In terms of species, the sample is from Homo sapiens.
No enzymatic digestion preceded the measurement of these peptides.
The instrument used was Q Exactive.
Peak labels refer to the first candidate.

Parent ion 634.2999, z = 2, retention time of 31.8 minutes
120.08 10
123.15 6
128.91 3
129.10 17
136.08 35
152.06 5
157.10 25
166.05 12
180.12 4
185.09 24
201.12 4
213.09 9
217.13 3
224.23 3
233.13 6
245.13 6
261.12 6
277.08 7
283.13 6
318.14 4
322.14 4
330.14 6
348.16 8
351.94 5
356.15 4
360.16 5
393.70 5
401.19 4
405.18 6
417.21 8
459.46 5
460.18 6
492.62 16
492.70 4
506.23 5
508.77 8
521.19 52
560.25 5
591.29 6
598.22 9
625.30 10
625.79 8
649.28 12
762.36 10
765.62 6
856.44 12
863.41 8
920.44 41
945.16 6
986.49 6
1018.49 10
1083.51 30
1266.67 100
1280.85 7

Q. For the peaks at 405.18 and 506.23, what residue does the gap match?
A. The residue mass of threonine (T) is 101.05, which matches the gap of 101.05.

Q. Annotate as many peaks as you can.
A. 136.08 imm Y, 157.10 a2, 166.05 y1, 185.09 b2, 233.13 PY-CO internal, 261.12 PY internal, 277.08 y2-H2O, 318.14 PYG internal, 322.14 YGT internal, 330.14 b3-H2O, 348.16 b3, 356.15 PEE internal, 405.18 b4, 506.23 b5, 521.19 y4, 625.30 prec-H2O^2, 625.79 prec-NH3^2, 649.28 y5, 762.36 y6, 856.44 y8-CH4SO, 863.41 y7, 920.44 y8, 1083.51 y9

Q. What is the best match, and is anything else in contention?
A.
1) SPYGTLKPEEM[Oxidation] - 0.99

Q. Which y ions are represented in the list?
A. y1, y4, y5, y6, y7, y8 and y9.

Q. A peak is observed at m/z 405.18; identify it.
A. At m/z 405.18 the ion is b4, which denotes the first 4 residues (SPYG), charge 1+.